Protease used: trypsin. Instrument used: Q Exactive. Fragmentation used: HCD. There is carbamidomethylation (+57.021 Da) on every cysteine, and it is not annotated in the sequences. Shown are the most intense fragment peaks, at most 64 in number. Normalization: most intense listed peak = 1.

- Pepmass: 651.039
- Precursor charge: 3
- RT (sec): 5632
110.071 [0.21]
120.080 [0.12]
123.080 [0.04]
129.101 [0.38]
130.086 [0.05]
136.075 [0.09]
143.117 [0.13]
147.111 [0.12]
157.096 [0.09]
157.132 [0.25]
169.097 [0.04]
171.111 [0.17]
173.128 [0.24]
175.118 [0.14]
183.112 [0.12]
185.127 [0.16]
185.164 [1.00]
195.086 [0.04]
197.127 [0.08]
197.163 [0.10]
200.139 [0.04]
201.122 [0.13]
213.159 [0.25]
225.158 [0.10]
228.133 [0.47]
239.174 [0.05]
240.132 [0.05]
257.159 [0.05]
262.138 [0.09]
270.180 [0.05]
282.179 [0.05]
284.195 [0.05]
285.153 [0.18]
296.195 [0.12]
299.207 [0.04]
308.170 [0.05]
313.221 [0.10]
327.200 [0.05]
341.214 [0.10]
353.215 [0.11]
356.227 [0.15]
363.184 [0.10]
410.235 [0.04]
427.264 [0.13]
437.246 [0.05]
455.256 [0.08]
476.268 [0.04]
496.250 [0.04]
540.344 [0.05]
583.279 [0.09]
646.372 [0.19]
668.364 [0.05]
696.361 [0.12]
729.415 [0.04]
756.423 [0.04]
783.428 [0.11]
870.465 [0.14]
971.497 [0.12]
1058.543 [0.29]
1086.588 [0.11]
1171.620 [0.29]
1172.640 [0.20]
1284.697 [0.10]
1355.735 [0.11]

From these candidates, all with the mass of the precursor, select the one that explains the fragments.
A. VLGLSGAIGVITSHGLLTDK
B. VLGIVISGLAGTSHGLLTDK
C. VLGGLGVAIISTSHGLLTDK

C, namely VLGGLGVAIISTSHGLLTDK. In terms of matched b and y ions, the counts are 10 for A, 10 for B and 16 for C.

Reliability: almost certain, 99%
Assigned peaks: {"110.071": "immonium H", "129.101": "y1-H2O", "130.086": "y1-NH3", "143.117": "int LG-CO", "147.111": "y1", "157.096": "int GV", "157.132": "int AI-CO", "171.111": "int LG", "173.128": "int IS-CO", "183.112": "int IS-H2O", "185.127": "int AI", "185.164": "a2", "195.086": "int HG", "201.122": "int IS", "213.159": "b2", "228.133": "int LGG", "262.138": "y2", "270.180": "b3", "284.195": "int VAI", "285.153": "int GGLG", "299.207": "a4", "308.170": "int HGL", "327.200": "b4", "341.214": "int LGGL", "363.184": "y3", "476.268": "y4", "646.372": "y6", "729.415": "b16-H2O^2", "756.423": "y15^2", "783.428": "y7", "870.465": "y8", "971.497": "y9", "1058.543": "y10", "1171.620": "y11", "1284.697": "y12", "1355.735": "y13"}